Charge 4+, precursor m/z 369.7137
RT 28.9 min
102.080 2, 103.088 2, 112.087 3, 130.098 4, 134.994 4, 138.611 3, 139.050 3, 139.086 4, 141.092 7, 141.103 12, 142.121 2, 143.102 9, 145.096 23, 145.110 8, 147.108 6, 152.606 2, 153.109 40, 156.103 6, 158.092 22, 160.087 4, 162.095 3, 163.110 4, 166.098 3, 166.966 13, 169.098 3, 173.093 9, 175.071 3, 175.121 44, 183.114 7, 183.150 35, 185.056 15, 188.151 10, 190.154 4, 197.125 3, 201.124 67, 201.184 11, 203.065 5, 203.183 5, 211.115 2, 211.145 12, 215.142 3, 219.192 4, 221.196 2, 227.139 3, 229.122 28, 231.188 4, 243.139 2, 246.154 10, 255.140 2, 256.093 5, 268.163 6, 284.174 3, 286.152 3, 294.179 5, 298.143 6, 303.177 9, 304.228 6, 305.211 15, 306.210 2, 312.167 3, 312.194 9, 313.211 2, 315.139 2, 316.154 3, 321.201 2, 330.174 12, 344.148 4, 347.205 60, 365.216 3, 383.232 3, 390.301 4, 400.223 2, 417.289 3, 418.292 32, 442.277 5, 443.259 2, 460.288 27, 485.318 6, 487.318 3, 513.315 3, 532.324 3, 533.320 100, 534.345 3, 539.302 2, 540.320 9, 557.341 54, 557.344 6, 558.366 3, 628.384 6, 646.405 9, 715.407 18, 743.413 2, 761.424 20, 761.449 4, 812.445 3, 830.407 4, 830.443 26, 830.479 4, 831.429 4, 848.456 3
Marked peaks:
imm R-NH3: 112.09
AP-CO internal: 141.10
TA-CO internal: 145.10
y1-NH3: 158.09
AP internal: 169.10
TA internal: 173.09
DS-CO internal: 175.07
y1: 175.12
PI-CO internal: 183.15
DS-H2O internal: 185.06
DS internal: 203.07
PI internal: 211.15
y2: 246.15
intact tag: 305.21
y3-NH3: 330.17
y3: 347.21
parent-H2O⁴⁺: 365.22
a1: 390.30
b1: 418.29
y4-H2O: 442.28
y4-NH3: 443.26
y4: 460.29
b2: 533.32
y5-NH3: 540.32
y5: 557.34
y6: 628.38
b3: 646.41
y7: 715.41
b4-H2O: 743.41
b4: 761.42
y8: 830.44
b5: 848.46
Best hit: (itraq8)-LDIDSAPITAR [confident, 99%]
Mass error: -2.8 ppm; Cleavages seen: 10 of 10; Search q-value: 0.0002; Protein match: Pyruvate kinase PKM (Pkm, P52480); Protein positions: 33-43; Measured neutral mass: 1474.826 Da

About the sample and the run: Organism(s): Mus musculus. Sample conditions: material: cultured fibroblast cells; time: 24 h treatment; medium: DMEM with 10% fetal bovine serum; mixed in run: normal NIH-3T3 and Ras-transformed NIH-3T3 cells treated with vehicle (DMSO), geldanamycin, PU-H71 or pochoxime A. Cleavage enzyme: trypsin. The experiment used TripleTOF 5600 as its mass spectrometer.